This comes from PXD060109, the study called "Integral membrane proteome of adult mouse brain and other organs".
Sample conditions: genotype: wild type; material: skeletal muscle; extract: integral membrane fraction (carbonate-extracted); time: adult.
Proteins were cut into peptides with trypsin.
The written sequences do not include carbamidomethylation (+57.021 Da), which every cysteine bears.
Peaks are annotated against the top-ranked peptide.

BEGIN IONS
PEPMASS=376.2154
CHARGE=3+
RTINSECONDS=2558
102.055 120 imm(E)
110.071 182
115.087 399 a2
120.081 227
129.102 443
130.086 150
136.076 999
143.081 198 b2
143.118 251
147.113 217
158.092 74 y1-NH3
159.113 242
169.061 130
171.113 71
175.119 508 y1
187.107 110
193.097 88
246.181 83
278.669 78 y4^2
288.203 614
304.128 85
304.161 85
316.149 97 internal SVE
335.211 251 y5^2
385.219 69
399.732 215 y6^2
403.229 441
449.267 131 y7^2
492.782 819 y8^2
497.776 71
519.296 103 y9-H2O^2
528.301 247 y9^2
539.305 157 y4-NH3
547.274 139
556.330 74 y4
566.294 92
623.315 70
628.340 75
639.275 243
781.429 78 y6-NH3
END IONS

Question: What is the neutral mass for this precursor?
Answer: Take the m/z, subtract 1.00728, multiply what remains by 3, and you get 1125.624 Da.

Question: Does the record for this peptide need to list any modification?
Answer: Modifications to report: none.

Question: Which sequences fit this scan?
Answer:
1) AASVELPQRR (99%)

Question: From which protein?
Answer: Striated muscle-specific serine/threonine-protein kinase (Speg, Q62407), residues 2040 to 2049.

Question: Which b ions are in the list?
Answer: b2.

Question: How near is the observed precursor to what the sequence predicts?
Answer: The theoretical m/z is 376.2158, which gives an error of -1.0 ppm.

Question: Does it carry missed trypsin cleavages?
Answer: 1, namely after R9.